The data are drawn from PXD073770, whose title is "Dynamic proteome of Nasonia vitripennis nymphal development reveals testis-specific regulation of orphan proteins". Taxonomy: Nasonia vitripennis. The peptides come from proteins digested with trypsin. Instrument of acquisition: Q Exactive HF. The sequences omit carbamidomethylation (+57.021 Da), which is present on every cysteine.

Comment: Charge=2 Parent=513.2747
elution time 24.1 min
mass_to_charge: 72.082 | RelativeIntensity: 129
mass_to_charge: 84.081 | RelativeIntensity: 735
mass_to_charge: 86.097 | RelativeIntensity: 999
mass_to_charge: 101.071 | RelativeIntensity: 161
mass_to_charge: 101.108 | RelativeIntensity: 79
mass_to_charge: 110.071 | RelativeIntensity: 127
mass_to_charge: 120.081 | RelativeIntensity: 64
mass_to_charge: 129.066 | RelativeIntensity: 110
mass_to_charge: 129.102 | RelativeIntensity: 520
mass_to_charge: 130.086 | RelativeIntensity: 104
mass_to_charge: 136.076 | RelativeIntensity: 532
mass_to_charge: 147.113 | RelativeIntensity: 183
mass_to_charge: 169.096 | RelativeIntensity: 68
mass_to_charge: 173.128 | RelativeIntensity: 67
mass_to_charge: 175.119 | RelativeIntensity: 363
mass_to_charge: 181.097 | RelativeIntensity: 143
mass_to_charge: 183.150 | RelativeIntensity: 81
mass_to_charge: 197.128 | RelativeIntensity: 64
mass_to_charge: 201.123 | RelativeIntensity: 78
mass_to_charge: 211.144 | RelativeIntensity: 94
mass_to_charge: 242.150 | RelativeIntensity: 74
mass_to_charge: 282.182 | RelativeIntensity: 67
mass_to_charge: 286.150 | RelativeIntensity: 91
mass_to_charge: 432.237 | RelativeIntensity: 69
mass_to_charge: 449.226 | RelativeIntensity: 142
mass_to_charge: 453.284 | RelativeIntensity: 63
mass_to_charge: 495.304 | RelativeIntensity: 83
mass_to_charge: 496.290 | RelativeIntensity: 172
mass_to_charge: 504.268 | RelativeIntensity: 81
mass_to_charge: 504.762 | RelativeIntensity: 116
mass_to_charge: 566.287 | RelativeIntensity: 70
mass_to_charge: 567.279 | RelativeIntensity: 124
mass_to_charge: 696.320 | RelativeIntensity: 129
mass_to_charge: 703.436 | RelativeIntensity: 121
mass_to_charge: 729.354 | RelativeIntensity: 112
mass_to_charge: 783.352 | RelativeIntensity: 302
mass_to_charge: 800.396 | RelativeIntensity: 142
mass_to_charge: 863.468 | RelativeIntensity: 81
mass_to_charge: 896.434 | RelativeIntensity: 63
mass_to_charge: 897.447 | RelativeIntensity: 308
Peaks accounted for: 175.119 (y1 +R); 566.287 (y4 +YLD); 729.354 (y5 +Y); 800.396 (y6 +A); 897.447 (y7 +P); 449.226 (y7^2); 101.108 (a1); 504.268 (precursor-H2O^2); 504.762 (precursor-NH3^2); 169.096 (PA internal); 84.081 (immonium K-NH3); 86.097 (immonium L/I); 136.076 (immonium Y)
Assignment: KPAYYLDR - 0.99
Modifications: none
Elemental formula: C48H72N12O13
Mass error: +0.6 ppm
Share of listed intensity explained: 53%
Bonds covered: 5 of 7
Protein match: Cadherin domain-containing protein (100118623, A0A7M7IVW8)
Species: Nasonia vitripennis
Measured neutral mass: 1024.535 Da
Probable second peptide in the scan: GALSEYQEK (2+, m/z 512.75): 129.066 (b2); 147.113 (y1); 242.150 (b3); 567.279 (y4); 696.320 (y5); 783.352 (y6); 896.434 (y7)